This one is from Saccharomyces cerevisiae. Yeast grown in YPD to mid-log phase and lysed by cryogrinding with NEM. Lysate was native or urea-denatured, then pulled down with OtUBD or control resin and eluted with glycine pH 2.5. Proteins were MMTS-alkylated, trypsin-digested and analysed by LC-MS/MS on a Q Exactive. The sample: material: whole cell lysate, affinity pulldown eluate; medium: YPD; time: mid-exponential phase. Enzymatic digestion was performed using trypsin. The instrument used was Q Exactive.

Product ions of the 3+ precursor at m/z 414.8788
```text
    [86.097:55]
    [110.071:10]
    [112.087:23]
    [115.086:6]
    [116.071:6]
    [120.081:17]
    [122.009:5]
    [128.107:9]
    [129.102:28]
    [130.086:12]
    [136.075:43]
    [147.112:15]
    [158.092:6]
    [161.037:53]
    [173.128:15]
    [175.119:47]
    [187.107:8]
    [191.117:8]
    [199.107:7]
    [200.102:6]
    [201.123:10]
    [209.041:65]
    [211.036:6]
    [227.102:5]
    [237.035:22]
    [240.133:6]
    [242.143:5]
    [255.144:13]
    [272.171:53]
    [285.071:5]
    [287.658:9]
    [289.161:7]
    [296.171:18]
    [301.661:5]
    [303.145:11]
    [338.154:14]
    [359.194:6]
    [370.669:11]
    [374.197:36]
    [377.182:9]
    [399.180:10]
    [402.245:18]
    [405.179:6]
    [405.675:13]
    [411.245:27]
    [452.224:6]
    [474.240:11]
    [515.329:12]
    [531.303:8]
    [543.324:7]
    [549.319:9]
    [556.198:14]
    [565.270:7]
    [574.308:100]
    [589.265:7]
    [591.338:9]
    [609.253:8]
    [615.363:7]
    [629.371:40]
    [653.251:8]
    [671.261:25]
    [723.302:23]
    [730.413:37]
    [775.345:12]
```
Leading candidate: LPEKWDGNQR
Match probability: 0.90
Runners-up: none found
Mods: none
Chemical formula: C54H83N17O17
Mass error: -0.6 ppm
Matched intensity: 16%
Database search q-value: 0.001
Protein: LAS seventeen-binding protein 1 (LSB1, P53281)
Location: 38-47
Residues the ladder does not order: P2-E3, G7-Q9
Ions assigned: y(1) at 175.119; y(4) at 474.240; y(5) at 589.265; y(6) at 775.345; y(7)²⁺ at 452.224; y(9)²⁺ at 565.270; y(9)³⁺ at 377.182; y(1)-NH3 at 158.092; imm(L/I) at 86.097; imm(R-NH3) at 112.087